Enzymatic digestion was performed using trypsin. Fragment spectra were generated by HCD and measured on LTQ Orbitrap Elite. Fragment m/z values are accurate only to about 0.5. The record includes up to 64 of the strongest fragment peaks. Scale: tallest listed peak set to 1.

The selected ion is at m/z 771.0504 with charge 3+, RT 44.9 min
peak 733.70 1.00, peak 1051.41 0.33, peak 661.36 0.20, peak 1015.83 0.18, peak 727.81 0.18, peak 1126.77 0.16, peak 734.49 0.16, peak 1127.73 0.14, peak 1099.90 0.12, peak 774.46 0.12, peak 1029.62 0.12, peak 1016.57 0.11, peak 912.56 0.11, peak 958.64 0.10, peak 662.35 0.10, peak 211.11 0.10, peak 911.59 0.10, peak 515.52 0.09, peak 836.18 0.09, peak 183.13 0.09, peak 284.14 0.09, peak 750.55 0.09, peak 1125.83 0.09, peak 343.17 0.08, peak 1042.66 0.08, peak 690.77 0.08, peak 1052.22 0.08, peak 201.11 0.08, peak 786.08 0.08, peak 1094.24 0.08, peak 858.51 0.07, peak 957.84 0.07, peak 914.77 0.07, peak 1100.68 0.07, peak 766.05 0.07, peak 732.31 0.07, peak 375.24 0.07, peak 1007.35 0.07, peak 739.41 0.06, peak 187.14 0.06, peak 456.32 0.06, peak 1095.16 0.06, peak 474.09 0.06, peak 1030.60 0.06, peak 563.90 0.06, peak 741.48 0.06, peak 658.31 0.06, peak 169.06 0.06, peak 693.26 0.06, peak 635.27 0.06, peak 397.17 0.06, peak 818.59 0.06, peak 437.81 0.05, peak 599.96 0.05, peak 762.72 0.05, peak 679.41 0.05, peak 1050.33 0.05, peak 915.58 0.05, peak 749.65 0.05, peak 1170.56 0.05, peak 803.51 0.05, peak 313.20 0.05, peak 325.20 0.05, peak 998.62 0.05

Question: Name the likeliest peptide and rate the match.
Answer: IPADSGTVTAEVMQHLGNDTVR, very strong

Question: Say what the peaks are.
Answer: 375.24: y3 | 661.36: y6 | 774.46: y7 | 1170.56: y10 | 635.27: y11++ | 786.08: y14++ | 914.77: y17++ | 1015.83: y19++ | 1051.41: y20++ | 1099.90: y21++ | 733.70: y21+++ | 211.11: b2 | 397.17: b4 | 741.48: b8 | 183.13: a2 | 911.59: y8 or b18++ | 662.35: y6 iso1

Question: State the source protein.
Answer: ATP synthase subunit beta (atpD, B8I579, Ruminiclostridium cellulolyticum), residues 34 to 55.

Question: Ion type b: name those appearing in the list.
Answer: b2, b4 and b8.